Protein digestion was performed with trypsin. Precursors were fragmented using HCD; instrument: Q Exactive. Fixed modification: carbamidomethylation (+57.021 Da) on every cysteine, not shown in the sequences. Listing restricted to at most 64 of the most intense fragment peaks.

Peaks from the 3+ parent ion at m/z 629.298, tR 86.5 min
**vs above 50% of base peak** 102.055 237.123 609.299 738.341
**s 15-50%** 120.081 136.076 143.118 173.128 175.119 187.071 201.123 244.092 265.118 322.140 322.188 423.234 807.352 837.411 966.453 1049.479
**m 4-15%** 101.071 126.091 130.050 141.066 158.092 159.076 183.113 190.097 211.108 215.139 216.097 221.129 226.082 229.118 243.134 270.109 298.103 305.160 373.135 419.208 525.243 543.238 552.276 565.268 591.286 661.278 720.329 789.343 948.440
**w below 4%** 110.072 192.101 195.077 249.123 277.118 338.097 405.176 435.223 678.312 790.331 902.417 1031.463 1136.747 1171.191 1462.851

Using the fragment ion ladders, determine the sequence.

The 3+ precursor at m/z 629.298 corresponds to a neutral mass of 1884.872 Da.

The y-ion series, read from the C-terminus, with a start of 19.018 (water plus a proton):
y1 175.119: +156.101 = R
y2 322.188: +147.069 = F
y3 423.234: +101.046 = T
y4 552.276: +129.042 = E
y5 609.299: +57.023 = G
y6 738.341: +129.042 = E
y7 837.411: +99.070 = V
y8 966.453: +129.042 = E
Final y -> MH+: 919.43 = an unassigned stretch

b series, read from the N-terminus, beginning at a proton (1.007):
b2 265.118: +264.111 = tentatively T + Y, order unknown
b3 322.140: +57.022 = G
b4 435.223: +113.083 = L/I
b6 678.312: +243.089 = tentatively D + Q, or E + N, or G + W, order unknown
b7 807.352: +129.040 = E
b9 1049.479: +242.127 = tentatively E + L/I, or K + N, order unknown

b 807.352 plus y 966.453 differs from the neutral mass plus two protons by 113.08 = L/I

So far the sequence reads {264.111}GL{243.089}ELEVEGETFR, with masses in place of the unread parts. L is written for L/I.

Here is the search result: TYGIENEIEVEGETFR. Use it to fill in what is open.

Gap 264.111 -> TY (264.111)
Gap 243.089 -> EN (243.086)
Total: 1884.874 Da calculated, 1884.872 Da from the precursor.

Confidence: 99%
Annotated peaks: 102.055 -> imm E, 120.081 -> imm F, 136.076 -> imm Y, 158.092 -> y1-NH3, 159.076 -> internal EG-CO, 175.119 -> y1, 187.071 -> internal EG, 201.123 -> internal EV-CO, 211.108 -> internal EV-H2O, 215.139 -> internal IE-CO, 216.097 -> internal EN-CO, 221.129 -> internal TF-CO, 226.082 -> internal EN-H2O, 229.118 -> internal EV, 237.123 -> a2, 243.134 -> internal IE, 244.092 -> internal EN, 249.123 -> internal TF, 265.118 -> b2, 305.160 -> y2-NH3, 322.140 -> b3, 322.188 -> y2, 373.135 -> internal ENE, 419.208 -> y7^2, 423.234 -> y3, 435.223 -> b4, 552.276 -> y4, 591.286 -> y5-H2O, 609.299 -> y5, 661.278 -> b6-NH3, 678.312 -> b6, 720.329 -> y6-H2O, 738.341 -> y6, 789.343 -> b7-H2O, 790.331 -> b7-NH3, 807.352 -> b7, 837.411 -> y7, 902.417 -> b8-H2O, 948.440 -> y8-H2O, 966.453 -> y8, 1031.463 -> b9-H2O, 1049.479 -> b9